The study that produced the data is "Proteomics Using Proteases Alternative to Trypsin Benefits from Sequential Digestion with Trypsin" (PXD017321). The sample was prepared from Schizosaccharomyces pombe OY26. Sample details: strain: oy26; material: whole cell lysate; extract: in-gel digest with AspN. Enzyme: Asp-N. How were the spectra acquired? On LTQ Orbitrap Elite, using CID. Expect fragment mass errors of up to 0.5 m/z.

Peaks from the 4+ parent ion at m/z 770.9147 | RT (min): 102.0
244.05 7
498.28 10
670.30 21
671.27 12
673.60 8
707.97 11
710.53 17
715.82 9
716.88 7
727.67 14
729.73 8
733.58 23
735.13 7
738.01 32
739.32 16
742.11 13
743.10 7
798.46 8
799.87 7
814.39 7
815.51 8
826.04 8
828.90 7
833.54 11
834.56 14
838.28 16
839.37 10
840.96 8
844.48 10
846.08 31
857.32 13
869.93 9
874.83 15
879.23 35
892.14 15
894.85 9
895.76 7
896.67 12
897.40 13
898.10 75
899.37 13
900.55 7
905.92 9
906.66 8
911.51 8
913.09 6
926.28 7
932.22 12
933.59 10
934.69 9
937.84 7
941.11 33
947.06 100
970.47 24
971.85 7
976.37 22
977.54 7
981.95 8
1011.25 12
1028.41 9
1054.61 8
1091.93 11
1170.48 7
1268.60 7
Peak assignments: 498.28 y4, 670.30 y6 +GD, 798.46 y7 +K, 899.37 y8 +T, 1028.41 y9 +E, 898.10 y16^2+, 933.59 y17^2+ +A, 244.05 b2 +DQ, 707.97 b13^2+, 814.39 b15^2+ +NV, 906.66 b17^2+ +LA, 970.47 b18^2+ +Q, 1091.93 b20^2+ +LE, 1268.60 b12-18, 900.55 y8 M+1
Possible peptides:
1) DQFGVELGKKLAKNVLAQLETKGDVENH (high, 99%)
Modified residues: none
Chemical formula: C135H222N38O44
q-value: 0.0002
Source protein: Glucose-6-phosphate isomerase (pgi1, P78917)
Position in protein: 508-535
Organism: Schizosaccharomyces pombe
Precursor neutral mass: 3079.630 Da